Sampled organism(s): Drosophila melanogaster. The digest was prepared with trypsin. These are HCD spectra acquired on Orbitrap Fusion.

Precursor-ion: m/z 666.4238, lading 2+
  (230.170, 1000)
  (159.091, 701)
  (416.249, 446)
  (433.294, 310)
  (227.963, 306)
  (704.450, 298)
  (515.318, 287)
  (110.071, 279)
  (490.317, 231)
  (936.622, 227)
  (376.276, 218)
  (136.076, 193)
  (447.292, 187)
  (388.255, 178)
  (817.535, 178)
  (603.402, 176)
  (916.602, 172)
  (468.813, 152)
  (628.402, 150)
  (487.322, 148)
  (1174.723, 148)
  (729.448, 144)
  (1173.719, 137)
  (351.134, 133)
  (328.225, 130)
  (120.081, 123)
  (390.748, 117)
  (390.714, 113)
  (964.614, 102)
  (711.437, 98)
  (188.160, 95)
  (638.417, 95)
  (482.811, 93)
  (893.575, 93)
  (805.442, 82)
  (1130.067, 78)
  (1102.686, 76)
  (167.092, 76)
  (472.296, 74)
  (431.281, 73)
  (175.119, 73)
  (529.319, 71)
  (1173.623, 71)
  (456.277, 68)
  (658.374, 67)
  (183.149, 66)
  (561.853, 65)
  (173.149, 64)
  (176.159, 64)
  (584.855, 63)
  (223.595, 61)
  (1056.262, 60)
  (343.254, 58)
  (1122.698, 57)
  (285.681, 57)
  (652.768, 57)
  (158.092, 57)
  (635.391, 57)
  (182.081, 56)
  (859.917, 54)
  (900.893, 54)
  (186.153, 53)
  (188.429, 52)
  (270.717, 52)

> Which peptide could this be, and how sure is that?
1. (tmt)-WVITLNK(tmt) (99%)

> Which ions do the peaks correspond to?
  159.091 Imm-W
  230.170 intact tag
  328.225 int(ITL)
  376.276 y1
  388.255 a1
  416.249 b1
  487.322 a2
  490.317 y2
  515.318 b2
  603.402 y3
  628.402 b3
  704.450 y4
  711.437 b4-H2O
  729.448 b4
  817.535 y5
  916.602 y6

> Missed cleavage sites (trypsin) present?
No site was missed.

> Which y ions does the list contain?
y1, y2, y3, y4, y5 and y6.